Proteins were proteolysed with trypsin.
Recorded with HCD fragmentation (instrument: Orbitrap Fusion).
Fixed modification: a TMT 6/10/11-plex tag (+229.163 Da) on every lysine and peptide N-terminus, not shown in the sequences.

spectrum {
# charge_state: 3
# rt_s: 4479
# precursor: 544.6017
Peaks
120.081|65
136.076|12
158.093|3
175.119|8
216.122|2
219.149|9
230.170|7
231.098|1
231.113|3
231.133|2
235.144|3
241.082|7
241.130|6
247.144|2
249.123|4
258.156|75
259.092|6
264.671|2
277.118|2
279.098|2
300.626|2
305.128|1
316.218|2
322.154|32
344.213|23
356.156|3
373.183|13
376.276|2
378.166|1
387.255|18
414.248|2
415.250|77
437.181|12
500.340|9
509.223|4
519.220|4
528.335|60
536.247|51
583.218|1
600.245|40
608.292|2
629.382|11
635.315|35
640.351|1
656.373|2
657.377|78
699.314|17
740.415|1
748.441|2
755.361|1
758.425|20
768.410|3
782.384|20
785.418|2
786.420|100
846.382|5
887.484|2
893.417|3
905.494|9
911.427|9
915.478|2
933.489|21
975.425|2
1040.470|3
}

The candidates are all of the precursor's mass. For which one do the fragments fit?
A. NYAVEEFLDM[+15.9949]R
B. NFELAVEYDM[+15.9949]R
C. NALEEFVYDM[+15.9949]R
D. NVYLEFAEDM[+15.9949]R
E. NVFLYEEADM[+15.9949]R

(C)
The number of matched b and y ions is 4 for A, 6 for B, 14 for C, 4 for D and 4 for E.

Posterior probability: 99%
Explained peaks: 120.081: imm F | 136.076: imm Y | 158.093: y1-NH3 | 175.119: y1 | 219.149: internal FV-CO | 230.170: whole tag | 231.098: internal EE-CO | 241.082: internal EE-H2O | 247.144: internal FV | 249.123: internal EF-CO | 258.156: y2-CH4SO | 259.092: internal EE | 277.118: internal EF | 279.098: internal YD | 300.626: y4(2+) | 305.128: y2-NH3 | 316.218: a1 | 322.154: y2 | 344.213: b1 | 373.183: y3-CH4SO | 378.166: internal VYD | 387.255: a2 | 415.250: b2 | 437.181: y3 | 500.340: a3 | 528.335: b3 | 536.247: y4-CH4SO | 583.218: y4-NH3 | 600.245: y4 | 629.382: a4 | 635.315: y5-CH4SO | 640.351: b4-NH3 | 657.377: b4 | 699.314: y5 | 758.425: a5 | 768.410: b5-H2O | 782.384: y6-CH4SO | 786.420: b5 | 846.382: y6 | 905.494: a6 | 911.427: y7-CH4SO | 915.478: b6-H2O | 933.489: b6 | 975.425: y7 | 1040.470: y8-CH4SO